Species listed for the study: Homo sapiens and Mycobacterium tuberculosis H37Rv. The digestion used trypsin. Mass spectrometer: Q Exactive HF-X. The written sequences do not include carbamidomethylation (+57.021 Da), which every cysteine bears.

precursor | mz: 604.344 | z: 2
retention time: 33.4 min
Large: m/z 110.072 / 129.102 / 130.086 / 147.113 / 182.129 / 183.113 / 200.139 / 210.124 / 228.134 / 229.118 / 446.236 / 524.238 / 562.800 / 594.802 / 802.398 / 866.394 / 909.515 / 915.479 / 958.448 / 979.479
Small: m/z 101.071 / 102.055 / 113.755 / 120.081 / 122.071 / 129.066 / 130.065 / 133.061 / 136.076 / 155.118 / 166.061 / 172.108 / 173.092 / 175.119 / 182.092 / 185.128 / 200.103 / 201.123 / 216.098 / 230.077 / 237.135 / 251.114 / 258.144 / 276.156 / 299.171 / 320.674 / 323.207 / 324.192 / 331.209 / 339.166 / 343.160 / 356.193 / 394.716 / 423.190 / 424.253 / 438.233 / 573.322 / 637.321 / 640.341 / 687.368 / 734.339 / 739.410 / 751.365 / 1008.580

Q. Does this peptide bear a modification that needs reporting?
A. Yes, the following: deamidation on N9.

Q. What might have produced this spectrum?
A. QAVGIVPPN(+0.98)GVR (prob. 0.98)

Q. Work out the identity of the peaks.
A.
mz,ion
175.119,y1
331.209,y3
446.236,y4
640.341,y6
320.674,y6 2+
739.410,y7
909.515,y9
1008.580,y10
200.103,b2
299.171,b3
356.193,b4
182.092,b2-H2O
339.166,b4-NH3
101.071,a1
172.108,a2

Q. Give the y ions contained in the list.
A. y1, y3, y4, y6, y7, y9 and y10.

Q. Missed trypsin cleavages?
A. None.